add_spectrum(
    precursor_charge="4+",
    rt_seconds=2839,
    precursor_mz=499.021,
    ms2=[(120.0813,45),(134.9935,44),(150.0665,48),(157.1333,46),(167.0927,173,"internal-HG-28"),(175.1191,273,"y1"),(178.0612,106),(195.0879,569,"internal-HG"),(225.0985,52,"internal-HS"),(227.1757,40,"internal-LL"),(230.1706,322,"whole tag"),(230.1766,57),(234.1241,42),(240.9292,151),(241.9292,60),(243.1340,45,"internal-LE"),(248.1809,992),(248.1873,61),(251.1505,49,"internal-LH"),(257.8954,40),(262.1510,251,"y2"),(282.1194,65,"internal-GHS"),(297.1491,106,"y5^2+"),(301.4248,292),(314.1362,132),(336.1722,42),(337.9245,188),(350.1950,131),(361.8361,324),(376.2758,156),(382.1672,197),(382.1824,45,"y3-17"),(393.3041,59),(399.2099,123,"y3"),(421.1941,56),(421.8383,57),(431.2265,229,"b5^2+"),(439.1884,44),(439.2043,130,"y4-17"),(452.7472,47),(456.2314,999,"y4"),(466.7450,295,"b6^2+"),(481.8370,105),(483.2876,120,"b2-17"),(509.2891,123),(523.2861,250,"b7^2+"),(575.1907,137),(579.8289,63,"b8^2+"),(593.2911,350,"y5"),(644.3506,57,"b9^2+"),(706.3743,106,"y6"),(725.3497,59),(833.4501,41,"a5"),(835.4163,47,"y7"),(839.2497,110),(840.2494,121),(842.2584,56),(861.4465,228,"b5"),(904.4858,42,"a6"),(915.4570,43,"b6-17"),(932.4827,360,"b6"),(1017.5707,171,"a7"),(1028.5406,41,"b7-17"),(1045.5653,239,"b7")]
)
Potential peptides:
#1 [+229.1629]-RNMTEALLELHGHSR (high)
Modified residues: a TMT 6/10/11-plex tag on the N-terminus
Formula: C81[13C]4H142N27[15N]O25S
Theoretical neutral mass: 1992.0526 Da
Backbone bonds with an ion: 10 of 14
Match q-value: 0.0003
From protein: Coronin-2B (Coro2b, Q8BH44)
Protein positions: 124-138
Species: Mus musculus
Neutral mass: 1992.055 Da
Residues the ladder does not order: R1-E5

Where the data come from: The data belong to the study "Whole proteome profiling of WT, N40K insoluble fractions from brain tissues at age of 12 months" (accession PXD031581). Taxon: Mus musculus. The sample: run type: fraction series; material: hippocampus; time: 12 months of age; extract: RIPA-insoluble fraction (8 M urea, 2% SDS); tmt mix: wild type and N40K transgenic; fraction: 15. Protein digestion was performed with trypsin. Recorded with HCD fragmentation (instrument: Q Exactive HF).